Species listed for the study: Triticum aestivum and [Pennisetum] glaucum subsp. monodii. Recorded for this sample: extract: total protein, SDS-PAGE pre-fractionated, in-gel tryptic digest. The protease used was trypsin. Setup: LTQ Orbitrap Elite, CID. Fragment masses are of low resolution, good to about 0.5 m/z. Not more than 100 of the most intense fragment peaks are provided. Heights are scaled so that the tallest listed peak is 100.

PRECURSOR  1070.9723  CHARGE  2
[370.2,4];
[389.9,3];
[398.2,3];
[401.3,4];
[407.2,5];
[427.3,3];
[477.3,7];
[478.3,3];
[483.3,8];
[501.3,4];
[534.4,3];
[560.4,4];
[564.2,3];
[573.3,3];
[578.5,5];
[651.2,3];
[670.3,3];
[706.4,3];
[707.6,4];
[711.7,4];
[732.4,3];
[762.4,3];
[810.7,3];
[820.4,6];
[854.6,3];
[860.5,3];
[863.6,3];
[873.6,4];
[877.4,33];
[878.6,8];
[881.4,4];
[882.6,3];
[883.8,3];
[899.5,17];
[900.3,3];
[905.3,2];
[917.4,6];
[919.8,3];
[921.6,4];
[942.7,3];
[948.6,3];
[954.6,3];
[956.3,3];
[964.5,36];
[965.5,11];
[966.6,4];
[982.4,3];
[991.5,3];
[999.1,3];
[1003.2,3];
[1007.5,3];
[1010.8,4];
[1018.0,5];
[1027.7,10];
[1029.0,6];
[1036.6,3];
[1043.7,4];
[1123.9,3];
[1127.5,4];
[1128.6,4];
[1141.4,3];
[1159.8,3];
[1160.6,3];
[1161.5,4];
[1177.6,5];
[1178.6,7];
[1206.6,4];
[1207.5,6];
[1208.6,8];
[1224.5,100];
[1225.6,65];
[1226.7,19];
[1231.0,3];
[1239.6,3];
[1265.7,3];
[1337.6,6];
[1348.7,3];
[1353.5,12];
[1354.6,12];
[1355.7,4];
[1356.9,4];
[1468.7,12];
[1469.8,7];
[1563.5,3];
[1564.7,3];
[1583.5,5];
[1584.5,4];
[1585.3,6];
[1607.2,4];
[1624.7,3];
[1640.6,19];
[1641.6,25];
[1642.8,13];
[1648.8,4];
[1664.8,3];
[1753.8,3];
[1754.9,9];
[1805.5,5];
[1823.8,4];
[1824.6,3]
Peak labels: 477.3 = y5, 706.4 = y7, 820.4 = y8, 877.4 = y9, 964.5 = y10, 1127.5 = y11, 1224.5 = y12, 1353.5 = y13, 1468.7 = y14, 1640.6 = y16, 1753.8 = y17, 1027.7 = y21++, 501.3 = b6, 917.4 = b10, 1177.6 = b12, 1664.8 = b17, 860.5 = y9-NH3, 1206.6 = y12-H2O, 370.2 = b5-H2O, 483.3 = b6-H2O, 899.5 = b10-H2O, 478.3 = y5 13C, 878.6 = y9 13C, 900.3 = b10-H2O 13C, 965.5 = y10 13C, 1225.6 = y12 13C, 1354.6 = y13 13C, 1469.8 = y14 13C
Best hit: SGATALGDDEPYSGNQTSASGR
Confidence in the match: 0.99
Alternative assignments: none found
Modified residues: none | Error: -0.2 ppm | Bonds covered: 12 of 21 | Source protein: Histone-lysine N-methyltransferase (CFC21_008517, A0A9R1ISN6) | Protein positions: 101-122 | Measured neutral mass: 2139.930 Da | Order not fixed by the main ion series: G2-A5, G7-D8, Q16-T17, S18-R22